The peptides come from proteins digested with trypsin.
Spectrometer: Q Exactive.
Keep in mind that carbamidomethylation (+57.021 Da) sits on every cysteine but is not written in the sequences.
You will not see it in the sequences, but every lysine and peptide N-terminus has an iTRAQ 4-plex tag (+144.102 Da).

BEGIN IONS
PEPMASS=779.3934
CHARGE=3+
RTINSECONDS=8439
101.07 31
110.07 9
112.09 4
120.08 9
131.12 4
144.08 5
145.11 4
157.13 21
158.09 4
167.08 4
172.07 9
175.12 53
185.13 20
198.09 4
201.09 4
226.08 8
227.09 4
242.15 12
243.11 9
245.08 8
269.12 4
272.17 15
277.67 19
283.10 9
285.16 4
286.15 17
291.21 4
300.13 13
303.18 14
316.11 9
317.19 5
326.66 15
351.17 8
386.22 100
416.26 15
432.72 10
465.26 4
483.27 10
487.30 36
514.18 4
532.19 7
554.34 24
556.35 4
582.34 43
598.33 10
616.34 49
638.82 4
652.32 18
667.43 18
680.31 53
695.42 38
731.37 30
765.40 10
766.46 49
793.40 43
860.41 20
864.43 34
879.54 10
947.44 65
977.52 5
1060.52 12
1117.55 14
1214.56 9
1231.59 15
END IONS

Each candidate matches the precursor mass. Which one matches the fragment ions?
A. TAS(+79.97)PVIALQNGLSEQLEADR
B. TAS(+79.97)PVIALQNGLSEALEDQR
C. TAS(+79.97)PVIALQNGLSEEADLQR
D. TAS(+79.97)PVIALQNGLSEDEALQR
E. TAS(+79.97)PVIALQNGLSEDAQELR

Option D.

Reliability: very high
Interpreted peaks:
* 101.07 = Imm-Q
* 112.09 = Imm-R-17
* 144.08 = internal NG-28
* 145.11 = whole tag
* 157.13 = internal IA-28
* 158.09 = y1-17
* 172.07 = internal NG
* 175.12 = y1
* 185.13 = internal IA
* 201.09 = internal EA
* 242.15 = internal LQ
* 243.11 = internal QN
* 245.08 = internal ED
* 285.16 = internal NGL
* 286.15 = y2-17
* 300.13 = internal QNG
* 303.18 = y2
* 316.11 = internal DEA
* 317.19 = b2
* 386.22 = b3-98
* 416.26 = y3
* 483.27 = b4-98
* 487.30 = y4
* 582.34 = b5-98
* 598.33 = y5-18
* 616.34 = y5
* 652.32 = a5
* 680.31 = b5
* 695.42 = b6-98
* 731.37 = y6
* 765.40 = a6
* 766.46 = b7-98
* 793.40 = b6
* 860.41 = y7
* 864.43 = b7
* 879.54 = b8-98
* 947.44 = y8
* 977.52 = b8
* 1060.52 = y9
* 1117.55 = y10
* 1214.56 = y11-17
* 1231.59 = y11